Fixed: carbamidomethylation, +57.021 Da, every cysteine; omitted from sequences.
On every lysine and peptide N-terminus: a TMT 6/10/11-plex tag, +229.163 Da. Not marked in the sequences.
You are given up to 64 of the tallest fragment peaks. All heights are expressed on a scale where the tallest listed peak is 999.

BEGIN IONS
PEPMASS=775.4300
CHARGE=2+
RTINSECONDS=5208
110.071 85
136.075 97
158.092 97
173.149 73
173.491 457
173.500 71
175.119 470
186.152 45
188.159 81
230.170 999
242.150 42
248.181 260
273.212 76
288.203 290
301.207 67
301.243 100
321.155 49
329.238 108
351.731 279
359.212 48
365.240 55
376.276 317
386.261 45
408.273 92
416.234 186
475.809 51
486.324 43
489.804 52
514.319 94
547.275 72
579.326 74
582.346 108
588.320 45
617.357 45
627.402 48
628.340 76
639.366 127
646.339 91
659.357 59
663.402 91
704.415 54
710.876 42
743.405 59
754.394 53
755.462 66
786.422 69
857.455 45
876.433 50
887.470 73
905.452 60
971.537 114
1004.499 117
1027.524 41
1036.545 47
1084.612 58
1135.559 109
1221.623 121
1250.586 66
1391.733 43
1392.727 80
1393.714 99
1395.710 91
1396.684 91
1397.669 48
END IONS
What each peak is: 175.119 y_1, 579.326 y_4, 1036.545 y_8, 1221.623 y_10, 329.238 b_1, 386.261 b_2, 514.319 b_3, 627.402 b_4, 755.462 b_5, 971.537 b_7, 1084.612 b_8, 158.092 y_1-NH3, 321.155 y_2-NH3, 905.452 y_7-H2O, 301.243 a_1, 486.324 a_3, 136.075 imm(Y), 230.170 cleaved tag
Best hit: VGQLQSELQYR
Confidence in the match: very high
Mods: only the fixed ones; Elemental formula: C65[13C]4H113N18[15N]O21; Calculated monoisotopic mass: 1548.8463 Da; Matched intensity: 37%; Bond coverage: 8 of 10; Order taken from the database: S6-E7, Q9-Y10
Likely interfering peptide: ADMVETQQLMR (2+, m/z 775.90): 416.234 b_2, 547.275 b_3, 646.339 b_4, 876.433 b_6, 1004.499 b_7, 1135.559 y_9, 1250.586 y_10

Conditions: Sample: Sus scrofa domesticus. The sample: strain: Large White; material: myocardial tissue. The protease used was trypsin. The instrument in this experiment was Orbitrap Fusion; ions were fragmented by HCD.